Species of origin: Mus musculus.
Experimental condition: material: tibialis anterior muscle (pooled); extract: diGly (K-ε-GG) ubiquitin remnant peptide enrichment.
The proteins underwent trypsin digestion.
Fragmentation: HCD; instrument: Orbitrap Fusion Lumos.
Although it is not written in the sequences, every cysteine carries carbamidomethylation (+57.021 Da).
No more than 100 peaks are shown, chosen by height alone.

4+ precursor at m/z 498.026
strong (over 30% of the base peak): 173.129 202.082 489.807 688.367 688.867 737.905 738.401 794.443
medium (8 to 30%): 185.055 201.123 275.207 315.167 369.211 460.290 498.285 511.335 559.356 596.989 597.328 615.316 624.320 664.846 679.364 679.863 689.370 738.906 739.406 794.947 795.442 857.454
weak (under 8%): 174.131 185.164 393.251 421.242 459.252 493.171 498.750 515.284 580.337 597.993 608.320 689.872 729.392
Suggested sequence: TVSNLVSENKYKDHVKK (prob. 0.90)
PTMs: none; Calculated monoisotopic mass: 1988.0691 Da; Matched intensity: 76%; Bond coverage: 7 of 16; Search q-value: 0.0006; Protein: Nebulin (Neb, A0A571BF58); Residues: 6401-6417; Organism: Mus musculus; Neutral mass: 1988.075 Da; Order not shown by the fragments: T1-V2, S3-N4, S7-E8, N9-D13, H14-V15
Interpreted peaks:
ion	m/z
y2	275.21
y4	511.34
y9 2+	580.34
y11 2+	688.37
y11 3+	459.25
y12 2+	737.91
y13 2+	794.44
y15 3+	596.99
b2	201.12
b5	515.28
y6-NH3 2+	369.21
y11-H2O 2+	679.36
y12-NH3 2+	729.39
a2	173.13
int. SN	202.08
int. SNL	315.17
a2 13C	174.13
y15 3+ 13C	597.33
y11-H2O 2+ 13C	679.86
y11 2+ 13C	688.87
y11 2+ 13C2	689.37
y11 2+ 13C3	689.87
y12 2+ 13C	738.40
y12 2+ 13C2	738.91
y12 2+ 13C3	739.41
y13 2+ 13C	794.95
y13 2+ 13C2	795.44